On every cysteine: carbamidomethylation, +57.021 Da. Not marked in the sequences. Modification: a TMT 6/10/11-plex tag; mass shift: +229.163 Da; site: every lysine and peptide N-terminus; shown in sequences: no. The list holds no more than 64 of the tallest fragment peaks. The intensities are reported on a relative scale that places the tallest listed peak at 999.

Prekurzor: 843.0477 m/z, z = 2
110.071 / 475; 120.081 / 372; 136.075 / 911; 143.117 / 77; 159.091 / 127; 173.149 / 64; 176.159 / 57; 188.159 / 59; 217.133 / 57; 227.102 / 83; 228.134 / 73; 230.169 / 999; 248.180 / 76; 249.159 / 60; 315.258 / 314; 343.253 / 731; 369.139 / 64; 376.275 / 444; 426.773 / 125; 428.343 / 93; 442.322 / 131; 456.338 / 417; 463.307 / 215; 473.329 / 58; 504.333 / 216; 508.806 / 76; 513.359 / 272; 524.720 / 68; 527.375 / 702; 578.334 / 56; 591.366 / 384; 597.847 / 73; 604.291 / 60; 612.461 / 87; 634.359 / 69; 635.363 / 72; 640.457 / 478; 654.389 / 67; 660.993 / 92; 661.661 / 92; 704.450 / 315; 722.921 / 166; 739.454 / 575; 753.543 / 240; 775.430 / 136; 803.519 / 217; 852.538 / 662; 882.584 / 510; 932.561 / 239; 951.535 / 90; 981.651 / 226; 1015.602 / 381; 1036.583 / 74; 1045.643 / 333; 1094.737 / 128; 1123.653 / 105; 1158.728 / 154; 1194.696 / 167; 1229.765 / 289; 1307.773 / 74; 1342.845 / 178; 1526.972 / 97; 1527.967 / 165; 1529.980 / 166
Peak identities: [(376.28, "y1"), (504.33, "y2"), (591.37, "y3"), (704.45, "y4"), (803.52, "y5"), (932.56, "y6"), (1045.64, "y7"), (1158.73, "y8"), (1229.77, "y9"), (1342.85, "y10"), (343.25, "b1"), (456.34, "b2"), (527.38, "b3"), (640.46, "b4"), (753.54, "b5"), (882.58, "b6"), (981.65, "b7"), (1094.74, "b8"), (315.26, "a1"), (428.34, "a2"), (612.46, "a4"), (230.17, "intact tag")]
Assignment: LIALLEVLSQK (prob. 90%)
PTMs: only the fixed ones; Molecular formula: C73[13C]8H143N15[15N]2O20; Precursor error: -5.7 ppm; Backbone bonds with an ion: 10 of 10; Residues whose order the peaks leave open: none
Looks chimeric with: IVAPELYIAVGISGAIQHLAGMKDSK, 4+, precursor 843.00. Ions: b2 442.32, y2 463.31, b3 513.36, y3 578.33, b5 739.45, b6 852.54, b7 1015.60, y6 1123.65, y7 1194.70, y8 1307.77

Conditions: The specimen is from Mus musculus. Sample conditions: strain: C57BL/6N; sex: male and female mixed in TMT set. Peptides were generated by digestion with trypsin. Instrument: Orbitrap Exploris 240 (fragmentation by HCD).